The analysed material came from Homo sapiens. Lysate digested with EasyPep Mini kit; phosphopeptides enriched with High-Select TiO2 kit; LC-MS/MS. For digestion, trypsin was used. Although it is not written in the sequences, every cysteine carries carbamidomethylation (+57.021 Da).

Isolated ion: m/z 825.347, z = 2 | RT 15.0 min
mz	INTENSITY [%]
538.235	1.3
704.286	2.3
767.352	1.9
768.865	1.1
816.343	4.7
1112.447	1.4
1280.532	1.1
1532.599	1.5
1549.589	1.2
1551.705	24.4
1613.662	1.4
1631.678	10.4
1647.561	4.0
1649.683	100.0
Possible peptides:
  EITSHEEGGGDVS[+79.9663]PR (60%)
Fragment matches:
- 538.235: y4
- 704.286: y13++
- 1112.447: b11
- 1280.532: b13-H3PO4
- 816.343: precursor-H2O++
- 1649.683: precursor